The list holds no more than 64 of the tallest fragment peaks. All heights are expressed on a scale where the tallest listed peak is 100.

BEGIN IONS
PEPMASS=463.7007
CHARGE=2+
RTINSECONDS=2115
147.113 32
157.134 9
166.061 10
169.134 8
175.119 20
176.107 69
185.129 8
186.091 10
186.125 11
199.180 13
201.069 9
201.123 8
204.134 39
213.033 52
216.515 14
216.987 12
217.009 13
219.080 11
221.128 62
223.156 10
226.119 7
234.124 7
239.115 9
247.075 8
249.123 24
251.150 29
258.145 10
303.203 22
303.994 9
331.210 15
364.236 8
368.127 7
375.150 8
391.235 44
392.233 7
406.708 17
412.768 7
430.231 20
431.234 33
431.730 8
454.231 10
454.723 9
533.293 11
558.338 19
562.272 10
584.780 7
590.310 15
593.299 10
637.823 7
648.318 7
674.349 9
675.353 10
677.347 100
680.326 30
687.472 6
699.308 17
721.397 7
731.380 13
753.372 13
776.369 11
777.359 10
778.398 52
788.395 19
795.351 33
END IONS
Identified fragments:
- y1 +K, 147.11
- y3 +PF, 391.24
- y5 +SD, 593.30
- y6 +S, 680.33
- y7 +D, 795.35
- b2 +MD, 247.08
- a2, 219.08
Proposed sequence: MDSSDPFK, probability 90%
Modified residues: none
Chemical formula: C39H59N9O15S
Share of listed intensity explained: 15%
Cleavages seen: 5 of 7
Source protein: Epidermal growth factor receptor pathway substrate 15 (EPS15, A0A3Q1NM87)
Position in protein: 829-836
Species: Bos taurus
Measured neutral mass: 925.387 Da
Residues the ladder does not order: S4-D5, P6-F7

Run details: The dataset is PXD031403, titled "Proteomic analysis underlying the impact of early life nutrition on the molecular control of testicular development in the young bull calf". Biological source: Bos taurus. Sample details: material: testes parenchyma. Proteolytic enzyme: trypsin. The instrument in this experiment was Q Exactive; ions were fragmented by HCD.